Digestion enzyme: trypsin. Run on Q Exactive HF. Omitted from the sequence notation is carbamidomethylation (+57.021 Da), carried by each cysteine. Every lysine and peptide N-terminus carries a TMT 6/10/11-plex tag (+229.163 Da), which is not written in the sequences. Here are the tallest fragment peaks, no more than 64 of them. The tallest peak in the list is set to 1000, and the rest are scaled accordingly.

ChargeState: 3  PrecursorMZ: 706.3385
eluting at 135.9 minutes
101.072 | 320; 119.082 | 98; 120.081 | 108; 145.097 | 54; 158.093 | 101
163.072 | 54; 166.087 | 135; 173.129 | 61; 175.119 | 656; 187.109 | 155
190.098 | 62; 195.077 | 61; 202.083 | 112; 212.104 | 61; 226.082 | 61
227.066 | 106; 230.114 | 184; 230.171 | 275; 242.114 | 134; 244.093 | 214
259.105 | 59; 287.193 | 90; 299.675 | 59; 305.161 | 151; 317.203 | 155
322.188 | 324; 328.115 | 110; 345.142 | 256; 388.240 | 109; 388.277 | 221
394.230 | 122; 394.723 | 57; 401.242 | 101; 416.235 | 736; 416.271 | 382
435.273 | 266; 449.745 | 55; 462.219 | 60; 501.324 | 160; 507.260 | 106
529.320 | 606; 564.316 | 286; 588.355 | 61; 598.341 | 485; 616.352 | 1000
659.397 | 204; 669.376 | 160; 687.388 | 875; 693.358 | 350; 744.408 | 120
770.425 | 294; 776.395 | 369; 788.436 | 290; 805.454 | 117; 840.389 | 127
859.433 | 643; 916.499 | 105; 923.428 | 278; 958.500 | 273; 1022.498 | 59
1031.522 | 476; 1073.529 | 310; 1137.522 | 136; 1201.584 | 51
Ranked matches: {"GEISATQDVM(+15.99)M(+15.99)EEIFR": "probable, 90%"}
Mods: oxidation on M10 and oxidation on M11
Elemental formula: C86[13C]4H146N21[15N]O32S2
Monoisotopic mass: 2116.0019 Da
Error: -3.9 ppm
Backbone bonds with an ion: 14 of 15
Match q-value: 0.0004
Order not fixed by the main ion series: V9-M10
Fragment ions: 101.072 (immonium Q), 120.081 (immonium F), 158.093 (y1-NH3+), 175.119 (y1+), 212.104 (TQ-H2O internal), 230.114 (TQ internal), 230.171 (tag ion), 244.093 (QD internal), 287.193 (b1+), 305.161 (y2-NH3+), 322.188 (y2+), 345.142 (TQD internal), 388.240 (a2+), 416.235 (b2+), 435.273 (y3+), 501.324 (a3+), 529.320 (b3+), 564.316 (y4+), 588.355 (a4+), 598.341 (b4-H2O+), 616.352 (b4+), 659.397 (a5+), 669.376 (b5-H2O+), 687.388 (b5+), 693.358 (y5+), 770.425 (b6-H2O+), 776.395 (y6-CH4SO+), 788.436 (b6+), 840.389 (y6+), 916.499 (b7+), 923.428 (y7-CH4SO+), 1022.498 (y8-CH4SO+), 1031.522 (b8+), 1137.522 (y9-CH4SO+)